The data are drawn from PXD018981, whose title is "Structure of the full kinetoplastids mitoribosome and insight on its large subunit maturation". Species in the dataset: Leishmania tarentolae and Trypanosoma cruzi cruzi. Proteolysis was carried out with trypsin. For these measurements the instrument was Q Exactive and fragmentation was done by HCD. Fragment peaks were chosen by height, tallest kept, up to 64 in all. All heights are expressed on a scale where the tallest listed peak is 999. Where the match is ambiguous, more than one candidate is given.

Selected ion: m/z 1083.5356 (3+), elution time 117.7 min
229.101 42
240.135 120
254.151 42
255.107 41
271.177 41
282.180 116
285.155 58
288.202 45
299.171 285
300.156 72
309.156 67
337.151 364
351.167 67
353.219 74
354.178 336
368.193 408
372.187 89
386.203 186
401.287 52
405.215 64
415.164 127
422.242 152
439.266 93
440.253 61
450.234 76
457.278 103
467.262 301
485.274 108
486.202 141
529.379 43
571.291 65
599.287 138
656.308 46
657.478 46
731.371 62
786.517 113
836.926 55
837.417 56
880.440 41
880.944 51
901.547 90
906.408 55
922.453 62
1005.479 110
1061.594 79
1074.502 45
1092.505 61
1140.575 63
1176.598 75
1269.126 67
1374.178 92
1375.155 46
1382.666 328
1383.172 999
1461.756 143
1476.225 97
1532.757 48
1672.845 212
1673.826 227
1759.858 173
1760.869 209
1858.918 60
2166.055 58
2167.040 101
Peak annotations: 288.202 y2, 401.287 y3, 529.379 y4, 657.478 y5, 786.517 y6, 901.547 y7, 1176.598 y9, 1461.756 y12, 731.371 y12 2+, 1672.845 y14, 836.926 y14 2+, 1759.858 y15, 880.440 y15 2+, 1858.918 y16, 2166.055 y19, 1382.666 y25 2+, 299.171 b3, 386.203 b4, 485.274 b5, 1140.575 b12, 1673.826 b17, 1074.502 y19-H2O 2+, 1374.178 y25-NH3 2+, 368.193 b4-H2O, 467.262 b5-H2O, 271.177 a3, 457.278 a5, 229.101 internal-PM, 309.156 internal-PNP, 415.164 internal-PMGE, 486.202 internal-PMGEA, 599.287 internal-PMGEAI, 880.944 y15 2+ isotope, 1383.172 y25 2+ isotope, 1760.869 y15 isotope, 2167.040 y19 isotope
Top hit: GQISVPMGEAIGSYVSPNPSTC(cam)DDEKKLIR (99%)
Theoretical neutral mass: 3247.5853 Da
Matched intensity: 67%
Backbone bonds with an ion: 17 of 29
Source protein: Uncharacterized protein (LtaPh_2214500, A0A640KHV4)
Residues: 212-241
Organism: Leishmania tarentolae
Observed mass: 3247.585 Da
Residues the ladder does not order: G1-I3, P6-I11, S13-Y14, P19-T21, C22-D23, I29-R30